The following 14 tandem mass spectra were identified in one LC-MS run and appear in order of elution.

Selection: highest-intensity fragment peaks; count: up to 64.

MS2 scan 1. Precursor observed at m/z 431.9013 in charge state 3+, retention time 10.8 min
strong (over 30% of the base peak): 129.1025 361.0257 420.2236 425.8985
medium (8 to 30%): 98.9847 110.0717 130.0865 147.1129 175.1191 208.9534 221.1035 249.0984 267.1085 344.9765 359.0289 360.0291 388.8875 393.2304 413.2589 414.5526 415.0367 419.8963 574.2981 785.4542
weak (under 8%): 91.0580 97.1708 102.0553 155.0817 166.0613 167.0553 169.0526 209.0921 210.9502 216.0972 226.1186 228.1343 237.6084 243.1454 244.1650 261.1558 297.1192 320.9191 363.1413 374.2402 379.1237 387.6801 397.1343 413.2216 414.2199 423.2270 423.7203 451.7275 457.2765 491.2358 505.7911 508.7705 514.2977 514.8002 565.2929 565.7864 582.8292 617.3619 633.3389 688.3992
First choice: EHNKPADKLNK
Certainty: 99%
Lower-ranked matches: none in contention
Fragment annotation: 102.06 a1 | 110.07 Imm-H | 129.10 y1-H2O | 130.09 y1-NH3 | 147.11 y1 | 243.15 y2-H2O | 249.10 b2-H2O | 261.16 y2 | 267.11 b2 | 363.14 b3-H2O | 374.24 y3 | 387.68 b7-H2O++ | 388.89 y10+++ | 393.23 y7++ | 425.90 prec-H2O+++ | 451.73 b8-H2O++ | 457.28 y8++ | 491.24 b4-H2O | 505.79 y9-NH3++ | 514.30 y9++ | 565.29 b10-H2O++ | 565.79 b10-NH3++ | 574.30 b10++ | 582.83 y10++ | 617.36 y5 | 688.40 y6 | 785.45 y7

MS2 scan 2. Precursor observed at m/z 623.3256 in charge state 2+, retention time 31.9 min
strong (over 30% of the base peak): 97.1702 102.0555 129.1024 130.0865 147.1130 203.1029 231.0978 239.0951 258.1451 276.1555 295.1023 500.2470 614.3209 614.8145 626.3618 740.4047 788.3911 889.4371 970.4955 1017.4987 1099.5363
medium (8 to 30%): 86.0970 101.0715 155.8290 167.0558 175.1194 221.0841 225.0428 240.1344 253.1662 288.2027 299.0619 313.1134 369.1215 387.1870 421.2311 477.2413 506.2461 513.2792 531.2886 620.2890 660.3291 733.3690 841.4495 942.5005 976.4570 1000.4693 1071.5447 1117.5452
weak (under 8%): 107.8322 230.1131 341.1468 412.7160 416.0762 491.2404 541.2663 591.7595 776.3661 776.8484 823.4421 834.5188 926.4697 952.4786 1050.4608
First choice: LRNEINTEEK
Certainty: 99%
Lower-ranked matches: none in contention
Fragment annotation: 86.10 Imm-L/I | 102.06 Imm-E | 129.10 y1-H2O | 130.09 y1-NH3 | 147.11 y1 | 253.17 b2-NH3 | 258.15 y2-H2O | 276.16 y2 | 387.19 y3-H2O | 412.72 b7-NH3++ | 421.23 b7++ | 477.24 b8-NH3++ | 506.25 y4 | 513.28 b4 | 541.27 b9-H2O++ | 614.32 prec-H2O++ | 614.81 prec-NH3++ | 620.29 y5 | 626.36 b5 | 733.37 y6 | 740.40 b6 | 823.44 b7-H2O | 841.45 b7 | 942.50 a8 | 952.48 b8-H2O | 970.50 b8 | 976.46 y8 | 1071.54 a9 | 1099.54 b9
Likely interfering peptide: TEQTQENELR (2+), giving 175.12 y1 | 231.10 b2 | 288.20 y2 | 531.29 y4 | 660.33 y5 | 788.39 y6 | 889.44 y7 | 1017.50 y8

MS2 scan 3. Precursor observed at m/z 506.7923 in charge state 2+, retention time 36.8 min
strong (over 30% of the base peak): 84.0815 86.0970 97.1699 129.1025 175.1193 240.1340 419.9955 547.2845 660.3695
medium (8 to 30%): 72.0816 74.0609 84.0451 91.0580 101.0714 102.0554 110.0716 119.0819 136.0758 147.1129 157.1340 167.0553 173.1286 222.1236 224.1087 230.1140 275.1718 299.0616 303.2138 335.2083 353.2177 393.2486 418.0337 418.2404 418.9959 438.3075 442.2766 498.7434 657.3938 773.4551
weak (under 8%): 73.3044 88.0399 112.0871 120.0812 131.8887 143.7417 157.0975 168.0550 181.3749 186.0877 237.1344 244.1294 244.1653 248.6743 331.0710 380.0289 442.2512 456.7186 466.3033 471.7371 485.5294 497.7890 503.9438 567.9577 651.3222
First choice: [-17.0265]-QKIIEDRK
Certainty: 99%
Lower-ranked matches: none in contention
Fragment annotation: 84.05 a1 | 84.08 Imm-K-NH3 | 86.10 Imm-L/I | 88.04 Imm-D | 101.07 Imm-Q | 102.06 Imm-E | 112.09 Imm-R-NH3 | 129.10 y1-H2O | 147.11 y1 | 222.12 b2-H2O | 240.13 b2 | 303.21 y2 | 335.21 b3-H2O | 353.22 b3 | 418.24 y3 | 438.31 a4 | 442.28 y7-H2O++ | 466.30 b4 | 497.79 prec-H2O++ | 547.28 y4 | 660.37 y5 | 773.46 y6

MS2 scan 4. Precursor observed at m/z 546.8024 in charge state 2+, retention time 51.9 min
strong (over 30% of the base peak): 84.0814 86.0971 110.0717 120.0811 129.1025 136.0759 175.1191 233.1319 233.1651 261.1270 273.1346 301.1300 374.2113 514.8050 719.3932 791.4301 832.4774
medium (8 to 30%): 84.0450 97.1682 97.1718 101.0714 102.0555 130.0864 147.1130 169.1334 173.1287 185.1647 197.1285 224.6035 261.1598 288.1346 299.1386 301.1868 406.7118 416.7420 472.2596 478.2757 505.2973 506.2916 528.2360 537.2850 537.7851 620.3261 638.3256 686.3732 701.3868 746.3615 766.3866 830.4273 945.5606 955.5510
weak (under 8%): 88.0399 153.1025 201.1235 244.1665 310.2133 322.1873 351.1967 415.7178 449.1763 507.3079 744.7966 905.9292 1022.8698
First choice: M[+15.9949]LLVDTKEK
Certainty: 99%
Lower-ranked matches: none in contention
Fragment annotation: 84.05 Imm-E-H2O | 84.08 Imm-K-NH3 | 86.10 Imm-L/I | 88.04 Imm-D | 102.06 Imm-E | 129.10 y1-H2O | 130.09 y1-NH3 | 147.11 y1 | 197.13 b2-CH4SO | 233.13 a2 | 261.13 b2 | 310.21 b3-CH4SO | 351.20 y6-H2O++ | 374.21 b3 | 416.74 y7++ | 505.30 y4 | 514.81 prec-CH4SO++ | 620.33 y5 | 701.39 y6-H2O | 719.39 y6 | 832.48 y7 | 945.56 y8

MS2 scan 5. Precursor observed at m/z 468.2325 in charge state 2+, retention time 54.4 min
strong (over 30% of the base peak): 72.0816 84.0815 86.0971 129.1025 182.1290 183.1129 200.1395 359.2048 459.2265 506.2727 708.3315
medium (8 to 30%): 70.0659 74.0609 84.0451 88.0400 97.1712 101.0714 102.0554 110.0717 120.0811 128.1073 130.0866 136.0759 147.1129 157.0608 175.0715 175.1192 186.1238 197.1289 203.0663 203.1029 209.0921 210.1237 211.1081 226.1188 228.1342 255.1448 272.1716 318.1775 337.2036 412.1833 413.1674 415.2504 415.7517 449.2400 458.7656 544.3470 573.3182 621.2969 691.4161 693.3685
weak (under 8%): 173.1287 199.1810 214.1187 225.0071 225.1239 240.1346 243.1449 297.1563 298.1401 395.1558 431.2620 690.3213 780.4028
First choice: QVSDFSPR
Certainty: 99%
Lower-ranked matches: none in contention
Fragment annotation: 70.07 Imm-P | 72.08 Imm-V | 84.05 Imm-Q-NH3 | 88.04 Imm-D | 101.07 a1 | 120.08 Imm-F | 175.07 int(SD-CO) | 175.12 y1 | 200.14 a2 | 203.07 int(SD) | 210.12 b2-H2O | 211.11 b2-NH3 | 228.13 b2 | 255.14 y2-NH3 | 272.17 y2 | 297.16 b3-H2O | 298.14 b3-NH3 | 359.20 y3 | 412.18 b4-H2O | 413.17 b4-NH3 | 459.23 prec-H2O++ | 506.27 y4 | 621.30 y5 | 690.32 y6-H2O | 708.33 y6

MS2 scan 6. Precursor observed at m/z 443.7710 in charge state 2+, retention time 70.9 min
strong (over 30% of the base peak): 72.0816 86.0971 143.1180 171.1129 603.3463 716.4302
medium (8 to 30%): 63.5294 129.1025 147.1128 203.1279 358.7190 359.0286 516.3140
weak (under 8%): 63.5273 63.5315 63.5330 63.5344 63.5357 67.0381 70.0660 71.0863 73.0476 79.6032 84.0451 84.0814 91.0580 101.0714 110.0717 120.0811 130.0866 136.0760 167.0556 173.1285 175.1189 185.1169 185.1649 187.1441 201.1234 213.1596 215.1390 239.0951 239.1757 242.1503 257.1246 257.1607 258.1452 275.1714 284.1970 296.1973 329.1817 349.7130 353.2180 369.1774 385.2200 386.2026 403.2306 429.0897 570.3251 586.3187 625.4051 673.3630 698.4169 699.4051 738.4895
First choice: AVLSLQQK
Certainty: 99%
Lower-ranked matches: none in contention
Fragment annotation: 72.08 Imm-V | 84.05 Imm-Q-NH3 | 84.08 Imm-K-NH3 | 86.10 Imm-L/I | 101.07 Imm-Q | 129.10 y1-H2O | 130.09 y1-NH3 | 143.12 a2 | 147.11 y1 | 171.11 b2 | 173.13 int(LS-CO) | 185.16 int(VL-CO) | 201.12 int(LS) | 213.16 int(VL) | 242.15 int(LQ) | 257.12 int(QQ) | 257.16 y2-H2O | 258.15 y2-NH3 | 275.17 y2 | 284.20 b3 | 329.18 int(SLQ) | 349.71 y6-H2O++ | 353.22 b4-H2O | 358.72 y6++ | 385.22 y3-H2O | 386.20 y3-NH3 | 403.23 y3 | 516.31 y4 | 586.32 y5-NH3 | 603.35 y5 | 698.42 y6-H2O | 699.41 y6-NH3 | 716.43 y6

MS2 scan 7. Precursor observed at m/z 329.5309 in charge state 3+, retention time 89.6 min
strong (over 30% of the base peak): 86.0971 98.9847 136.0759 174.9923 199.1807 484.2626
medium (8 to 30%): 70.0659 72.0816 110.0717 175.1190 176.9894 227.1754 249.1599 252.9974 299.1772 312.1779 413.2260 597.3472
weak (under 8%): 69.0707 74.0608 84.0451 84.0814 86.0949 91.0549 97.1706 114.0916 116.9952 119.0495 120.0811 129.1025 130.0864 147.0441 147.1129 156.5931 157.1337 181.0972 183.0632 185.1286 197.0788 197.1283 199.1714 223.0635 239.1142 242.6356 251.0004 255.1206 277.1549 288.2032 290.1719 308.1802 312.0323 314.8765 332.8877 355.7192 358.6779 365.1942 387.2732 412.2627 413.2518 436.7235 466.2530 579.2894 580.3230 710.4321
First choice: YLLLATHR
Certainty: 99%
Lower-ranked matches: none in contention
Fragment annotation: 74.06 Imm-T | 86.10 Imm-L/I | 110.07 Imm-H | 136.08 Imm-Y | 156.59 y2++ | 157.13 int(LA-CO) | 175.12 y1 | 185.13 int(LA) | 199.18 int(LL-CO) | 227.18 int(LL) | 239.11 int(TH) | 242.64 y4++ | 249.16 a2 | 277.15 b2 | 290.17 y5-H2O++ | 299.18 y5++ | 312.18 y2 | 355.72 y6++ | 412.26 y7++ | 413.23 y3 | 466.25 y4-H2O | 484.26 y4 | 580.32 y5-NH3 | 597.35 y5 | 710.43 y6

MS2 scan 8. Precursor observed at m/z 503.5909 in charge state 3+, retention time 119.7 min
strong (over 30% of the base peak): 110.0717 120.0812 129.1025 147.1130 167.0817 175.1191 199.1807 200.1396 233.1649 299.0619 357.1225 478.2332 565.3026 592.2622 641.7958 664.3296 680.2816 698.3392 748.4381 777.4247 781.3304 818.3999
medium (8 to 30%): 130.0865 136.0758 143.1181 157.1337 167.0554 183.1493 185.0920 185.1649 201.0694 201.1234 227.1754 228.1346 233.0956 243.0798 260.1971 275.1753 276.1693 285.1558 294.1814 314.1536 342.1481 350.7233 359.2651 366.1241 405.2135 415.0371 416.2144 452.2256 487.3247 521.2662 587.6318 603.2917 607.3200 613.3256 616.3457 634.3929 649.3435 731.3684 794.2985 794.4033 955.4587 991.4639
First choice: LFKEPITC[+125.0477]NYR
Certainty: 99%
Lower-ranked matches: none in contention
Fragment annotation: 120.08 Imm-F | 136.08 Imm-Y | 175.12 y1 | 233.16 a2 | 405.21 int(FKE) | 452.23 y3 | 680.28 y4 | 698.34 y10++ | 781.33 y5 | 991.46 y7

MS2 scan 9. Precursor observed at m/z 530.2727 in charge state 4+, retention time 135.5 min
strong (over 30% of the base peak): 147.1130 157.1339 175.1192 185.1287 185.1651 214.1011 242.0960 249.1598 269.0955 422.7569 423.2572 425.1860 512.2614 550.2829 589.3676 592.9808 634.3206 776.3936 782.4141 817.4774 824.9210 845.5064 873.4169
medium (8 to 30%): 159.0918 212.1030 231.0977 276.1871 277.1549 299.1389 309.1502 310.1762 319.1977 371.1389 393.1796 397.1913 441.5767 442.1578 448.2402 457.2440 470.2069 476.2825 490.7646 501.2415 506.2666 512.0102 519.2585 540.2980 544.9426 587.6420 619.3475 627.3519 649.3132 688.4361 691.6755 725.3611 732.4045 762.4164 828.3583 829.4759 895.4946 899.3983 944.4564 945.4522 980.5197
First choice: C[+125.0477]IKPNDDKVAFKWETAK
Certainty: 99%
Lower-ranked matches: none in contention
Fragment annotation: 147.11 y1 | 159.09 Imm-W | 309.15 y5-NH3++ | 319.20 y3 | 441.58 y11+++ | 442.16 int(PNDD) | 448.24 y4 | 490.76 y8++ | 540.30 y9++ | 550.28 y14+++ | 592.98 y15+++ | 634.32 y5 | 762.42 y6 | 776.39 y13++ | 824.92 y14++ | 980.52 y8

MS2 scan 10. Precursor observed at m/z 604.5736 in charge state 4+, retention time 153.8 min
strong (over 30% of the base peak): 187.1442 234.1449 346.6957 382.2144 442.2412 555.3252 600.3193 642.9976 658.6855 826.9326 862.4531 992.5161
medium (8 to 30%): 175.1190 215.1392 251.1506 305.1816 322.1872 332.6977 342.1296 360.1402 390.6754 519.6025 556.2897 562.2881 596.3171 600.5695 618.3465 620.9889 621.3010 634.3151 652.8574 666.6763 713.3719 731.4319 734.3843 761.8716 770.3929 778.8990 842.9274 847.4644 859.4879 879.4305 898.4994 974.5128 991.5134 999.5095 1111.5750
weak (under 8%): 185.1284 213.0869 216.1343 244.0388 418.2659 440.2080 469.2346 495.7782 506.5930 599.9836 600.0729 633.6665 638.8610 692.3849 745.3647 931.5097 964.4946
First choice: RVADLHALNSNLHDQIEALASK
Certainty: 99%
Lower-ranked matches: none in contention
Fragment annotation: 185.13 int(AL) | 216.13 y2-H2O | 234.14 y2 | 251.15 int(LH) | 305.18 y3 | 322.19 int(LHA) | 346.70 b6++ | 382.21 b7++ | 418.27 y4 | 442.24 b4 | 495.78 b9++ | 519.60 b14+++ | 555.33 b5 | 556.29 y10++ | 562.29 b15+++ | 596.32 b11++ | 599.98 b16+++ | 600.07 prec-H2O++++ | 600.32 prec-NH3++++ | 600.57 prec-NH3++++ isotope | 618.35 y6 | 620.99 y17+++ | 643.00 b17+++ | 652.86 b12++ | 658.69 y18+++ | 666.68 b18+++ | 692.38 b6 | 713.37 y13++ | 731.43 y7 | 761.87 y14-NH3++ | 770.39 y14++ | 778.90 b14++ | 826.93 y15++ | 842.93 b15++ | 859.49 y8 | 862.45 y16++ | 974.51 y9 | 999.51 b18++ | 1111.58 y10

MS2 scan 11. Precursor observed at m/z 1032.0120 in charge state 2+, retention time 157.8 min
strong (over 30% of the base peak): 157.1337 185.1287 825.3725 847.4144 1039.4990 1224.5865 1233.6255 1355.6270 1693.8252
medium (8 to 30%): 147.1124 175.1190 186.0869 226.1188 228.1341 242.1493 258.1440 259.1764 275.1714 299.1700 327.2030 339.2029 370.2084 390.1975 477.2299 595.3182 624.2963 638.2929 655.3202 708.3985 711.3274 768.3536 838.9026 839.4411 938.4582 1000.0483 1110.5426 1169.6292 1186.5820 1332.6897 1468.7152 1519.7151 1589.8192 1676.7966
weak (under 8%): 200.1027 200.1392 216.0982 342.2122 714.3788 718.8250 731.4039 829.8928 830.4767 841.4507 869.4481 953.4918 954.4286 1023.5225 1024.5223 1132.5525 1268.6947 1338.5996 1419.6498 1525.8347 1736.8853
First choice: ALGQPQLMNATLGGSFSDQK
Certainty: 99%
Lower-ranked matches: none in contention
Fragment annotation: 147.11 y1 | 157.13 a2 | 185.13 b2 | 186.09 int(GQ) | 226.12 int(QP) | 228.13 int(LGG) | 242.15 b3 | 258.14 y2-NH3 | 275.17 y2 | 299.17 int(LGQ) | 339.20 int(PQL) | 342.21 a4 | 370.21 b4 | 390.20 y3 | 477.23 y4 | 595.32 b6 | 624.30 y5 | 655.32 int(PQLMNA) | 708.40 b7 | 711.33 y6 | 768.35 y7 | 825.37 y8 | 838.90 y16-NH3++ | 839.44 b8 | 847.41 y16++ | 938.46 y9 | 953.49 b9 | 1024.52 b10 | 1039.50 y10 | 1110.54 y11 | 1224.59 y12 | 1338.60 y13-NH3 | 1355.63 y13 | 1468.72 y14 | 1676.80 y16-NH3 | 1693.83 y16

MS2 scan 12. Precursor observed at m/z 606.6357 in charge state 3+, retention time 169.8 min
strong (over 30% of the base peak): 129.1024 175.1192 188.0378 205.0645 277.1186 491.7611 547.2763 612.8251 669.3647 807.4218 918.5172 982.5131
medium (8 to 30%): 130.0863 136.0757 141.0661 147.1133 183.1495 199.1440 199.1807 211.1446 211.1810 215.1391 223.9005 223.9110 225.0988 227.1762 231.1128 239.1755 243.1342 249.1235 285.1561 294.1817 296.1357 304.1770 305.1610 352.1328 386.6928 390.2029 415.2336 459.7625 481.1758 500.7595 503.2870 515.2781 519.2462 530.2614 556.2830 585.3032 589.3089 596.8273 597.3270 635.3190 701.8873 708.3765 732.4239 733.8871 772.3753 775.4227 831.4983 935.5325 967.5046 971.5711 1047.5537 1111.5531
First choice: GM[+15.9949]FEILEPLHAM[+15.9949]LER
Certainty: 99%
Lower-ranked matches: none in contention
Fragment annotation: 141.07 b2-CH4SO | 175.12 y1 | 183.15 int(PL-CO) | 199.18 int(IL-CO) | 205.06 b2 | 211.14 int(PL) | 215.14 int(EI-CO) | 227.18 int(IL) | 243.13 int(EI) | 249.12 int(FE-CO) | 277.12 int(FE) | 352.13 b3 | 386.69 y6++ | 390.20 int(FEI) | 459.76 y8-CH4SO++ | 481.18 b4 | 491.76 y8++ | 503.29 int(FEIL) | 530.26 b5-CH4SO | 547.28 y9-H2O++ | 556.28 y9++ | 585.30 prec-CH4SO+++ | 612.83 y10++ | 635.32 y5 | 669.36 y11++ | 701.89 y12-CH4SO++ | 708.38 y6-CH4SO | 733.89 y12++ | 772.38 y6 | 775.42 y13-CH4SO++ | 807.42 y13++ | 918.52 y8-CH4SO | 982.51 y8 | 1047.55 y9-CH4SO | 1111.55 y9

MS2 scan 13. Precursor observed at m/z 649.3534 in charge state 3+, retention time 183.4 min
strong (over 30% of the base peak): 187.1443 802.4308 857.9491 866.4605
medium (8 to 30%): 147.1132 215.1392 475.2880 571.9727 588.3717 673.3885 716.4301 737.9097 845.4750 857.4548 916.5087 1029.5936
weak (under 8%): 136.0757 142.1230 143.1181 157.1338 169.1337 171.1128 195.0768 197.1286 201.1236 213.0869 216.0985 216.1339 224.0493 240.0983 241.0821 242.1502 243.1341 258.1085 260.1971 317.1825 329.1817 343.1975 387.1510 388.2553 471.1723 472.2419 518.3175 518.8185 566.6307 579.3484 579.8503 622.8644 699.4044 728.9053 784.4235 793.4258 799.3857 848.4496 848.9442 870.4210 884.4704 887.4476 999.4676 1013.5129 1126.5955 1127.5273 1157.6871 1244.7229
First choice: TLQEETSKLAEQLSQLK
Certainty: 99%
Lower-ranked matches: none in contention
Fragment annotation: 147.11 y1 | 187.14 a2 | 197.13 b2-H2O | 201.12 int(LS) | 215.14 b2 | 216.10 int(SQ) | 216.13 int(SK) | 240.10 int(QE-H2O) | 242.15 int(LQ) | 258.11 int(QE) | 260.20 y2 | 317.18 int(TSK) | 329.18 int(QLS) | 343.20 b3 | 387.15 int(QEE) | 388.26 y3 | 472.24 b4 | 475.29 y4 | 579.35 y10++ | 579.85 y10++ isotope | 588.37 y5 | 622.86 y11++ | 673.39 y12++ | 699.40 y6-NH3 | 716.43 y6 | 728.91 y13-H2O++ | 737.91 y13++ | 793.43 y14-H2O++ | 802.43 y14++ | 845.48 y7 | 857.45 y15-H2O++ | 857.95 y15-NH3++ | 866.46 y15++ | 916.51 y8 | 1013.51 b9-NH3 | 1029.59 y9 | 1157.69 y10 | 1244.72 y11

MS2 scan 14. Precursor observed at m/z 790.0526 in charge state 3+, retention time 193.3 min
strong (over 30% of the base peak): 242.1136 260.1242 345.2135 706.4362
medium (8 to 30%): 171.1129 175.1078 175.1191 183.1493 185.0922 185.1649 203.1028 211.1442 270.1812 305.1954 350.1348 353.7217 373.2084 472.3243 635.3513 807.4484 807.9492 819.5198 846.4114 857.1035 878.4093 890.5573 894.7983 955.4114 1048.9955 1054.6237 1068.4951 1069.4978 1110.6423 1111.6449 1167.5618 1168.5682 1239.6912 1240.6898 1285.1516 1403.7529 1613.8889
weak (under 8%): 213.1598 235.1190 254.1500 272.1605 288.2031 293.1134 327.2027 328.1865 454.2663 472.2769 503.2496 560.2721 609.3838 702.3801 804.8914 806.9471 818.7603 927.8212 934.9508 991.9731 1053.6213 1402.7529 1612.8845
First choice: ASLNNLM[+15.9949]DILM[+15.9949]C[+125.0477]KEPSYIR
Certainty: 90%
Lower-ranked matches: none in contention
Fragment annotation: 175.12 y1 | 254.15 b3-H2O | 272.16 b3 | 288.20 y2 | 635.35 y5 | 804.89 y12++ | 846.41 y13-CH4SO++ | 878.41 y13++ | 934.95 y14++ | 991.97 y15++ | 1049.00 y16++
Likely interfering peptide: TTGIVLDSGDGVSHTVPIYEGYALPHAILR (4+), giving 203.10 b2 | 260.12 b3 | 373.21 b4 | 472.28 b5 | 472.32 y4 | 609.38 y5 | 706.44 y6 | 819.52 y7 | 890.56 y8 | 1053.62 y9 | 1110.64 y10 | 1239.69 y11 | 1402.75 y12 | 1612.88 y14

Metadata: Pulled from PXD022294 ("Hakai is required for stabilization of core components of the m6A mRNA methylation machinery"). The sample derives from Drosophila melanogaster. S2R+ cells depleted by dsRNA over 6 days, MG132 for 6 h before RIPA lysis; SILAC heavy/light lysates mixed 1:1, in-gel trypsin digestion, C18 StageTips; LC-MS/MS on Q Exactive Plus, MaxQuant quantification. Experimental condition: strain: S2R+; material: cells; genotype: control knockdown (lacZ dsRNA). Peptides were generated by digestion with trypsin. MS2 spectra: HCD, acquired on Q Exactive Plus.